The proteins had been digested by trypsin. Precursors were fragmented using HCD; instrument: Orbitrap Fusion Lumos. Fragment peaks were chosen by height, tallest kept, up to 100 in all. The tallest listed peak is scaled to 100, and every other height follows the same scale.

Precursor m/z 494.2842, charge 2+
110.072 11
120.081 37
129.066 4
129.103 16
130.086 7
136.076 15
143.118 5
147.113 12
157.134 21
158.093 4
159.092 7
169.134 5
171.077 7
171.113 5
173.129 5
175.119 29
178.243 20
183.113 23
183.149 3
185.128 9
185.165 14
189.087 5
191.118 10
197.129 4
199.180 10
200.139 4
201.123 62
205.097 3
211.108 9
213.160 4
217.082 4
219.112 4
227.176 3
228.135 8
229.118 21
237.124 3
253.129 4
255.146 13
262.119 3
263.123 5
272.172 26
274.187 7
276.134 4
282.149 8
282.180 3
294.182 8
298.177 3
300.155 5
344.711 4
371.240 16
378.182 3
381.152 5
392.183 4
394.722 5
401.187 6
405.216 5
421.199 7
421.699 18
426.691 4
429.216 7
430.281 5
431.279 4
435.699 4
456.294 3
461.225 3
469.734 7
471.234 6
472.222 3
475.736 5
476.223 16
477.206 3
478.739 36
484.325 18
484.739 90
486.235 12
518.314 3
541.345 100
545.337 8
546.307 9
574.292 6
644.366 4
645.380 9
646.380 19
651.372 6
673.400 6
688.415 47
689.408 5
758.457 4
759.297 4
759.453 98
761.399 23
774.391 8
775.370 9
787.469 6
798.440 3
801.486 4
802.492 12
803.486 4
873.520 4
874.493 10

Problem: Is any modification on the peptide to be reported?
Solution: None to report.

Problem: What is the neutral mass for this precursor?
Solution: From (m/z − 1.00728) × 2 we get 986.554 Da.

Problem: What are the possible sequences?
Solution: EVAFGLVPR
Est. probability: 99%

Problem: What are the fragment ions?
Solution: 175.119 is y1 | 272.172 is y2 | 371.240 is y3 | 484.325 is y4 | 541.345 is y5 | 688.415 is y6 | 344.711 is y6(2+) | 759.453 is y7 | 229.118 is b2 | 300.155 is b3 | 158.093 is y1-NH3 | 255.146 is y2-NH3 | 211.108 is b2-H2O | 429.216 is b4-H2O | 486.235 is b5-H2O | 201.123 is a2 | 143.118 is internal VA-CO | 169.134 is internal VP-CO | 171.113 is internal VA | 185.165 is internal LV-CO | 191.118 is internal AF-CO | 197.129 is internal VP | 205.097 is internal FG | 213.160 is internal LV | 219.112 is internal AF | 276.134 is internal AFG | 120.081 is Imm-F

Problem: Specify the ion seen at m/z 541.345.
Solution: m/z 541.345 = y5; the last 5 residues (GLVPR), charge 1+.